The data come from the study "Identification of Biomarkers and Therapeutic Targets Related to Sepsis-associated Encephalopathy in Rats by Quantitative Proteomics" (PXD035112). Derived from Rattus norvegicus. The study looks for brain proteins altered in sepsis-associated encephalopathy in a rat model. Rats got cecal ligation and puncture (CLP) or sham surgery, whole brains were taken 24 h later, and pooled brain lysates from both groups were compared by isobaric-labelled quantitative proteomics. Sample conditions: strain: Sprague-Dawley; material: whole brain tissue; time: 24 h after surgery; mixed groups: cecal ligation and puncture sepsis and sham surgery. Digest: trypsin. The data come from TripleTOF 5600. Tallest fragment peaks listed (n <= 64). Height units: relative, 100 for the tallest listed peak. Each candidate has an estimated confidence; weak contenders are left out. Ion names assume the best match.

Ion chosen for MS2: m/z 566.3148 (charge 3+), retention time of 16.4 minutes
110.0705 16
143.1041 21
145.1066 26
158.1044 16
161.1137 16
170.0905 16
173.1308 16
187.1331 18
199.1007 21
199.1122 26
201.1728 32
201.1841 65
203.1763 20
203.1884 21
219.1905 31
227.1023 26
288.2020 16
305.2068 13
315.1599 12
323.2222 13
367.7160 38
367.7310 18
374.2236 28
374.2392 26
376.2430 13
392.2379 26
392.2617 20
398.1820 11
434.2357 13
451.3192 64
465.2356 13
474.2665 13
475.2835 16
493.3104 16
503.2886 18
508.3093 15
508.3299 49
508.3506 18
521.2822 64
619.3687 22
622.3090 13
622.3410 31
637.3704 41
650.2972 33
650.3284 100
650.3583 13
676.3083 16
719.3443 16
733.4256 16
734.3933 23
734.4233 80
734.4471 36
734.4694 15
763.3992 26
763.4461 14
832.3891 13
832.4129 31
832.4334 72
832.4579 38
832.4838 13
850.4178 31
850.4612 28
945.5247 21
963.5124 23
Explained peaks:
305.2068: cleaved tag
367.7160: y4^2+
392.2379: b1
451.3192: y1
508.3299: y2
521.2822: b2
619.3687: y3-18
637.3704: y3
650.3284: b3
734.4233: y4
763.3992: b4
832.4334: b5-18
850.4178: b5
963.5124: b6
Top candidate: (itraq8)-SEELSLPEGK(itraq8)
Confidence in the match: 0.99
Chemical formula: C60[13C]14H125N17[15N]2O25 | Calculated monoisotopic mass: 1695.9504 Da | Protein match: Unconventional myosin-XVIIIa (Myo18a, D3ZFD0) | Protein positions: 368-377 | Taxon: Rattus norvegicus | Measured neutral mass: 1695.923 Da